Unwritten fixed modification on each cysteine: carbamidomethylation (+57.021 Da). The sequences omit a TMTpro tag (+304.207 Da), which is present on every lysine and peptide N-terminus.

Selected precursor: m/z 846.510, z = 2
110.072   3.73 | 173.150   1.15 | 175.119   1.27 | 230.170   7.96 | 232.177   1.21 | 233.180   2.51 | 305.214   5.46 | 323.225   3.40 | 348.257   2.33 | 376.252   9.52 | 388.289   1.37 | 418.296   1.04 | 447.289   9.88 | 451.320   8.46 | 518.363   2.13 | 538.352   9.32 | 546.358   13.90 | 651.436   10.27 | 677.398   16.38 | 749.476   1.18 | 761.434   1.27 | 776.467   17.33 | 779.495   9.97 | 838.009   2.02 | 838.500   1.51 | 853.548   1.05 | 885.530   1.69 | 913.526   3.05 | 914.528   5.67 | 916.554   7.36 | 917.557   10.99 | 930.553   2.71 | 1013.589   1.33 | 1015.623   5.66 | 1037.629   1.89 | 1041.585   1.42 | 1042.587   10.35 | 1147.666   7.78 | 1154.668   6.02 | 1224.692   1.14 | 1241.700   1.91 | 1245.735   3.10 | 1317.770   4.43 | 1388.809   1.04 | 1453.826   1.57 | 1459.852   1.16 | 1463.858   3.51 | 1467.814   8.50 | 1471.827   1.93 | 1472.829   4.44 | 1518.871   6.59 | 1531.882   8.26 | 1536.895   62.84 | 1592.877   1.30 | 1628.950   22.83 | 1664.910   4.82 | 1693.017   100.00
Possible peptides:
1. AAVMVHQLSK (99%)
Modified residues: only the fixed ones
Molecular formula: C63[13C]14H132N16[15N]4O19S
Bonds covered: 9 of 9
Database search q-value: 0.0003
Protein: Catenin beta-1 (CTNNB1, A0A9F2Q4H9)
Residues: 171-180
Species: Python bivittatus
Order taken from the database: none
Matched peaks:
m/z 451.320: y1
m/z 538.352: y2
m/z 651.436: y3
m/z 779.495: y4
m/z 916.554: y5
m/z 1015.623: y6
m/z 1245.735: y8
m/z 376.252: b1
m/z 447.289: b2
m/z 546.358: b3
m/z 677.398: b4
m/z 776.467: b5
m/z 913.526: b6
m/z 1041.585: b7
m/z 1154.668: b8
m/z 1241.700: b9
m/z 348.257: a1
m/z 518.363: a3
m/z 885.530: a6
m/z 1013.589: a7
m/z 110.072: Imm-H
m/z 305.214: intact tag

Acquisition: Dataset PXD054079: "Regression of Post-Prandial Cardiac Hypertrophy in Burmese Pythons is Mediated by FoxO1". Derived from Python bivittatus. The sample: material: heart ventricle tissue; mixed: pooled feeding timepoints (TMT multiplex). Protease: trypsin. Note that the instrument was Q Exactive HF-X. Charge deconvolution was applied to those fragments whose charge was readable.